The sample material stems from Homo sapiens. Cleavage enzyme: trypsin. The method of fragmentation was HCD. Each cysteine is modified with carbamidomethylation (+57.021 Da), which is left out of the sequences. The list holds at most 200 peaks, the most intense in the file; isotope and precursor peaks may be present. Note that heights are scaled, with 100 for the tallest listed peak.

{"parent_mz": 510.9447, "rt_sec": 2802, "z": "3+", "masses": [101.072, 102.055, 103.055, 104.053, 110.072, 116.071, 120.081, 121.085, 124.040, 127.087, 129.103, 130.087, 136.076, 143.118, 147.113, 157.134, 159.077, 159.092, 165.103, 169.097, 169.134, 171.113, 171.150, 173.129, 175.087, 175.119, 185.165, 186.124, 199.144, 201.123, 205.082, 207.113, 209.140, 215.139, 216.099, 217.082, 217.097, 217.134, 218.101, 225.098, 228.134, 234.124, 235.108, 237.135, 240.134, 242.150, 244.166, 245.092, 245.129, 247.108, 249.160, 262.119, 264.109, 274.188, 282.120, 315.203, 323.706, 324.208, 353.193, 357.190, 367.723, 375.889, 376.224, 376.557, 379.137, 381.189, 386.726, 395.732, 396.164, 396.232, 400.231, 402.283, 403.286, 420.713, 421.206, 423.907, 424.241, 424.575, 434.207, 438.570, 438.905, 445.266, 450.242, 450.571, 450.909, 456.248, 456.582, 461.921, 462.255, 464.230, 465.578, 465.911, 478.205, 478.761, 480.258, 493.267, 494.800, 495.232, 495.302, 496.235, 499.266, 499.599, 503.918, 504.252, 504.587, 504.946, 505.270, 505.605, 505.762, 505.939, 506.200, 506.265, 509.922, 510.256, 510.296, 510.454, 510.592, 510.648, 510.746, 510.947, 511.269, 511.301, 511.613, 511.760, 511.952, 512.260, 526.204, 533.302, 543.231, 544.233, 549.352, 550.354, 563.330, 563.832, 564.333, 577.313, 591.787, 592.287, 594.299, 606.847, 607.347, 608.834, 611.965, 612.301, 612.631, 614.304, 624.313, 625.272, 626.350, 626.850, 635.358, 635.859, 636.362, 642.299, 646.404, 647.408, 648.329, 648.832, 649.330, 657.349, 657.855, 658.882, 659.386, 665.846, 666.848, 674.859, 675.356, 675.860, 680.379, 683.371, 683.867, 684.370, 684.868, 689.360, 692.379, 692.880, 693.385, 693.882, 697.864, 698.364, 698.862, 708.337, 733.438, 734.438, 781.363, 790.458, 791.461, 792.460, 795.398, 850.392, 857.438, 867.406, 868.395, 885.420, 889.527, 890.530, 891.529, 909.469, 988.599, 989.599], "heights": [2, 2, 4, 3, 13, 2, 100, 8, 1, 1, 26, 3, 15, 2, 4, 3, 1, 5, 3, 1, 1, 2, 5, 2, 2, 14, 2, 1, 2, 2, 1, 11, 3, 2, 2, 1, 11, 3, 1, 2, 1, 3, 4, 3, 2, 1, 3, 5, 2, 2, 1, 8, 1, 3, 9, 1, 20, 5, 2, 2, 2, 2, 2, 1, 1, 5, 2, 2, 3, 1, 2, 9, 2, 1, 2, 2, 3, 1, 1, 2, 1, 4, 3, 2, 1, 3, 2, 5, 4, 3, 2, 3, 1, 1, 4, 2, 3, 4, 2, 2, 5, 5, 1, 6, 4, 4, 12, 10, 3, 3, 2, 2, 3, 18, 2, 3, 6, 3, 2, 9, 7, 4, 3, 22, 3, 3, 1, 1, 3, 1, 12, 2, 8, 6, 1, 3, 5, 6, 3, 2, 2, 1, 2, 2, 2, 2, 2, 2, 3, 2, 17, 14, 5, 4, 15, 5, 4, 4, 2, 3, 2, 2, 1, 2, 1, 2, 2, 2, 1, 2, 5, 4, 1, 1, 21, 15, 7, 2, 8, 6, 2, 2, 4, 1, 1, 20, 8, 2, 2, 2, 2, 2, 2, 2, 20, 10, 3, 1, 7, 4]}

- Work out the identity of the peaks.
  y1 +R (175.119); y2 +V (274.188); y3 +K (402.283); y4 +F (549.352); y5 +P (646.404); y5++ (323.706); y6 +S (733.438); y7 +G (790.458); y7++ (395.732); y8 +V (889.527); y8++ (445.266); y9 +V (988.599); y9++ (494.800); y10++ +H (563.330); y11++ +S (606.847); y12++ +G (635.358); y12+++ (423.907); y13++ +N (692.379); y13+++ (461.921); b2 +FN (262.119); b5 +GSH (543.231); b6 +V (642.299); b9 +VGS (885.420); y7-H2O++ (386.726); y12-H2O++ (626.350); y13-H2O++ (683.371); y13-NH3++ (683.867); b2-NH3 (245.092); b5-NH3 (526.204); b6-NH3 (625.272); b8-NH3 (781.363); b9-H2O (867.406); b9-NH3 (868.395); b9-H2O++ (434.207); a2 (234.124); a6 (614.304); p-H2O+++ (504.946); p-NH3+++ (505.270); p+++ (510.947); int VV-CO (171.150); int VV (199.144); int HV-CO (209.140); int PF-CO (217.134); int SH (225.098); int HV (237.135); int PF (245.129); int GSH-H2O (264.109); int GSH (282.120); int GSHV (381.189); int NGSH (396.164); imm. H (110.072); imm. F (120.081); imm. F isotope (121.085); y5++ isotope (324.208); y7++ isotope (396.232); y3 isotope (403.286); y12+++ isotope (424.241); y12+++ 2nd isotope (424.575); y13+++ isotope (462.255); y9++ isotope (495.302); p-NH3+++ isotope (505.605); p-NH3+++ 2nd isotope (505.939); b5 isotope (544.233); y4 isotope (550.354); y10++ isotope (563.832); y10++ 2nd isotope (564.333); y11++ isotope (607.347); y12-H2O++ isotope (626.850); y12++ isotope (635.859); y12++ 2nd isotope (636.362); y5 isotope (647.408); y13-NH3++ isotope (684.370); y13-NH3++ 2nd isotope (684.868); y13++ isotope (692.880); y13++ 2nd isotope (693.385); y13++ 3rd isotope (693.882); y6 isotope (734.438); y7 isotope (791.461); y7 2nd isotope (792.460); y8 isotope (890.530); y8 2nd isotope (891.529); y9 isotope (989.599)

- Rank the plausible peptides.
  FNGSHVVGSPFKVR (prob. 0.99)